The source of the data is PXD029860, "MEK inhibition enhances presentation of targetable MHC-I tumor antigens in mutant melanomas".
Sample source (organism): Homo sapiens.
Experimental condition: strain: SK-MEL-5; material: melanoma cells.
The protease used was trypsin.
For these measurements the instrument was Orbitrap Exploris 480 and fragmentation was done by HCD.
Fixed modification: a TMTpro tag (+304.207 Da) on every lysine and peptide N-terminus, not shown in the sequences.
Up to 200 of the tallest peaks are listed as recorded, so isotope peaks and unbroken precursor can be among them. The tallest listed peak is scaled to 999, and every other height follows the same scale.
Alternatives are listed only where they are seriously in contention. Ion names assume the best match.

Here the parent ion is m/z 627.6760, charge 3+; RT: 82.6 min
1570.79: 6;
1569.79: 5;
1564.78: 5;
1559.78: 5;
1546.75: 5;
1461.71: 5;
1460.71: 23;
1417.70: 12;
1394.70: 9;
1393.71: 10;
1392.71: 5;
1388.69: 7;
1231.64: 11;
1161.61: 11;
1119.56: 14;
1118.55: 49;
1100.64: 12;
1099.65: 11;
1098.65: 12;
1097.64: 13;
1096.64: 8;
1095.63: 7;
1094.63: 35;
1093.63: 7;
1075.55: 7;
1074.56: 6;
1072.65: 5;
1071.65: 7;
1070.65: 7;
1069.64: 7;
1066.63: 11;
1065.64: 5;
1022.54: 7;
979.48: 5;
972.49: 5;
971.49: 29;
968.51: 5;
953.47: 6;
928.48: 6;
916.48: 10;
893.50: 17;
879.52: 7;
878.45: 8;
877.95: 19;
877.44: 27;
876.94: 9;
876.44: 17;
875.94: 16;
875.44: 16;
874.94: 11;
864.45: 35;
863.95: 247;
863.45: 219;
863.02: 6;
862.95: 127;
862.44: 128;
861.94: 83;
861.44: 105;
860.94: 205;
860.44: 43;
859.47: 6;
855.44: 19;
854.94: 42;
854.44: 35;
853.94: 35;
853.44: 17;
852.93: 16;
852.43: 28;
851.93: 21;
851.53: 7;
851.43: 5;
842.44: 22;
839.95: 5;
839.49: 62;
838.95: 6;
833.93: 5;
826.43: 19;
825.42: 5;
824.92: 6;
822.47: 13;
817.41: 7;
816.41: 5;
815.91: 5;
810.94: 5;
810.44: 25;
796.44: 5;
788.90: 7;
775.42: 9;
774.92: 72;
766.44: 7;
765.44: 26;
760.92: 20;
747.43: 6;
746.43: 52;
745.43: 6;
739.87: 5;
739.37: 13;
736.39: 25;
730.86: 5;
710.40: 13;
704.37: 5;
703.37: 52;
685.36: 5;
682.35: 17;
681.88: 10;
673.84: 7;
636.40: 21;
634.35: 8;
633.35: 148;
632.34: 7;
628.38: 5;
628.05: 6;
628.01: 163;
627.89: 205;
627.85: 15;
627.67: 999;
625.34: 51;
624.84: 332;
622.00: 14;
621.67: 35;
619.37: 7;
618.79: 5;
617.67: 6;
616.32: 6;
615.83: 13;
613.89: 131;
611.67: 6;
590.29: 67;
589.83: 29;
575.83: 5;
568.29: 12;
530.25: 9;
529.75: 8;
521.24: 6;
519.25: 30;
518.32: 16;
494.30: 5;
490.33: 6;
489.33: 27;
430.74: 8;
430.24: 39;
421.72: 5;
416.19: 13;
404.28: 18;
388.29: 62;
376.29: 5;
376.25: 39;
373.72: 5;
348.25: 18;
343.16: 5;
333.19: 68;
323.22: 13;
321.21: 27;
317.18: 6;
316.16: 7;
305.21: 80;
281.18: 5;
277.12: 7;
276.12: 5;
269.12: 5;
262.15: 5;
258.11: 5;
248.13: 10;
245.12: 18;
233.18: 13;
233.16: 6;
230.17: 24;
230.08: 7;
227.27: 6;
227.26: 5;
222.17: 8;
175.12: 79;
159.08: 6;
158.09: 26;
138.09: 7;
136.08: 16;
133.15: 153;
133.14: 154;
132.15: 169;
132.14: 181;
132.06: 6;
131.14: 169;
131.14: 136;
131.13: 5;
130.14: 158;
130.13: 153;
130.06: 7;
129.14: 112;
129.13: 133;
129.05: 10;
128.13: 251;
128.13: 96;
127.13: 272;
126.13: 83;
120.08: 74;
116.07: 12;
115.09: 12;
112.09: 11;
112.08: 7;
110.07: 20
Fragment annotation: 627.67 precursor^3, 624.84 y11^2, 127.13 tag reporter, 128.13 tag reporter, 132.14 tag reporter, 132.15 tag reporter, 131.14 tag reporter, 628.01 precursor^3 M+1, 130.14 tag reporter, 133.14 tag reporter, 130.13 tag reporter, 133.15 tag reporter, 633.35 b3, 131.14 tag reporter, 129.13 tag reporter, 129.14 tag reporter, 128.13 tag reporter, 126.13 tag reporter, 305.21 whole tag, 175.12 y1, 120.08 immonium F, 774.92 b11^2, 333.19 y3, 590.29 y6, 703.37 y7, 746.43 b4, 625.34 y11^2 M+1, 1118.55 y10-17, 430.24 y8^2, 621.67 precursor-18^3, 519.25 y5, 971.49 y9-17, 589.83 b7^2, 158.09 y1-17, 810.44 b12^2, 1460.71 y13-17, 842.44 y8-17, 404.28 b1, 245.12 y2-17, 682.35 y12^2, 893.50 b5, 518.32 b2, 1119.56 y10-17 M+1, 622.00 precursor-18^3 M+1, 739.37 y13^2, 710.40 b10^2, 615.83 y11-18^2, 568.29 y10^2, 112.09 immonium R-17, 1231.64 y11-17, 1161.61 b7-17, 681.88 b9^2, 775.42 b11^2 M+1, 430.74 y8^2 M+1, 634.35 b3 M+1, 277.12 int. FE, 1022.54 b6, 316.16 y3-17, 673.84 y12-17^2, 230.08 int. ND, 490.33 a2, 616.32 b3-17, 159.08 int. AS, 859.47 y8, 747.43 b4 M+1, 343.16 int. NDI, 131.13 tag reporter, 704.37 y7 M+1, 1461.71 y13-17 M+1, 258.11 int. AGE, 810.94 b12^2 M+1, 262.15 y2, 730.86 y13-17^2, 739.87 y13^2 M+1, 376.29 a1, 421.72 y8-17^2, 685.36 y7-18, 972.49 y9-17 M+1
Peptide call: VNDIFERIAGEASR
Match probability: 99%
Mods: only the fixed ones; Chemical formula: C75[13C]7H134N22[15N]2O26; Precursor mass error: -0.8 ppm; Bonds covered: 13 of 13